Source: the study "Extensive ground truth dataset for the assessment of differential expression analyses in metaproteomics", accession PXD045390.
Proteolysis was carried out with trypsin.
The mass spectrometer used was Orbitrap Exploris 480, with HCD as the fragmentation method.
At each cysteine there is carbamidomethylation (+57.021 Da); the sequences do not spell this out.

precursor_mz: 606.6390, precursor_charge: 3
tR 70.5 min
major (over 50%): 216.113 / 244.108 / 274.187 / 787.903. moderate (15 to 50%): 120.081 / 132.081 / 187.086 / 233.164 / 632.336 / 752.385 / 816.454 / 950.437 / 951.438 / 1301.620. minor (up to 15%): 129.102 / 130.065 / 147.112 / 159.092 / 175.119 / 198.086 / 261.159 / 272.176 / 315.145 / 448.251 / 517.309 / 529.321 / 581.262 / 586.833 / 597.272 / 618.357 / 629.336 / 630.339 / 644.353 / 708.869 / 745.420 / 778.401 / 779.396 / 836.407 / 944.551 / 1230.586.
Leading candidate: GWASEDDLKAIDKDVR
Posterior probability: 0.99
Theoretical neutral mass: 1816.8955 Da
Precursor error: -0.2 ppm
Share of listed intensity explained: 61%
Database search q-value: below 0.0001
Observed mass: 1816.895 Da
Assignments:
  159.092 immonium W
  175.119 y1
  216.113 a2
  244.108 b2
  274.187 y2
  315.145 b3
  517.309 y4
  529.321 y9²⁺
  586.833 y10²⁺
  632.336 y5
  644.353 y11²⁺
  708.869 y12²⁺
  745.420 y6
  752.385 y13²⁺
  779.396 y14-NH3²⁺
  787.903 y14²⁺
  816.454 y7
  944.551 y8